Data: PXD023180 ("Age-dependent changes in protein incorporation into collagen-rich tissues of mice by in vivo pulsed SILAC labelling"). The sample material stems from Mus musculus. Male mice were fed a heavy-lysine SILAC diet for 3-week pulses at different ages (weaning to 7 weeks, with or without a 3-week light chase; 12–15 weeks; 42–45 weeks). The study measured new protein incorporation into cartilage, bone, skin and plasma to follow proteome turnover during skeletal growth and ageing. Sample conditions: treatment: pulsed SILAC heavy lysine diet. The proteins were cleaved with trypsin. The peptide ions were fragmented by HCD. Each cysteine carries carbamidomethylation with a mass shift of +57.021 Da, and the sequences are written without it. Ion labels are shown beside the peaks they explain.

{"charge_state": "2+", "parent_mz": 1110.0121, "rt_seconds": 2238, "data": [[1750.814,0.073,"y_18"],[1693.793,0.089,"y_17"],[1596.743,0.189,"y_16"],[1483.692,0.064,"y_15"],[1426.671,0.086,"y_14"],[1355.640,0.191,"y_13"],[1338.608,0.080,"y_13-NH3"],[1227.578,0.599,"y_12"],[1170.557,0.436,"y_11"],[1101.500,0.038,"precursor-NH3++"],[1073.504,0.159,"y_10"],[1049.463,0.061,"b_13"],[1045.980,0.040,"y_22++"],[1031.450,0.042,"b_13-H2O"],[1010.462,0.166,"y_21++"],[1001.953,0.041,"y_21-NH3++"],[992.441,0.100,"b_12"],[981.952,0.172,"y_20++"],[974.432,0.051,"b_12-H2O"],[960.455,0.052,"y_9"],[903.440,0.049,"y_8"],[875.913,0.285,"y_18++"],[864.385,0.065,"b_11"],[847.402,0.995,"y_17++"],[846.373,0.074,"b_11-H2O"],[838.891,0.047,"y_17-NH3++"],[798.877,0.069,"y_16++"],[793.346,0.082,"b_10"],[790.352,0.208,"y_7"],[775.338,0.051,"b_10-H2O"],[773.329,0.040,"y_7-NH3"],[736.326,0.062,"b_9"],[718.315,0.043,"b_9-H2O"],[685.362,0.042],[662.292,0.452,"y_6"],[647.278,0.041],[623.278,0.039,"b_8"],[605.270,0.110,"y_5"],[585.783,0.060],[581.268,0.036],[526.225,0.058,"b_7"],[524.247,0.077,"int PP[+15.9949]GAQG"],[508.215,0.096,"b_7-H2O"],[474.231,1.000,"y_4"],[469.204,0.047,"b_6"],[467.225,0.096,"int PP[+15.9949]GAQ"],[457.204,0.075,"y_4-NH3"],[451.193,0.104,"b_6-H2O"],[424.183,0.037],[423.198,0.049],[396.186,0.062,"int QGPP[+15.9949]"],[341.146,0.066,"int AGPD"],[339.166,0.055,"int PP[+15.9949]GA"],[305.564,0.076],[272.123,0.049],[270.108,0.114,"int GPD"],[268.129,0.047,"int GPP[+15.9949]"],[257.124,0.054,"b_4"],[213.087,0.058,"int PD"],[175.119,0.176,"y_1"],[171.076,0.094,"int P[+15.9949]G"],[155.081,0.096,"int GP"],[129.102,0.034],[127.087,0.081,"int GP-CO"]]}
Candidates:
- GAAGPDGPP[+15.9949]GAQGPP[+15.9949]GLQGMP[+15.9949]GER (75%)
Precursor neutral mass: 2218.010 Da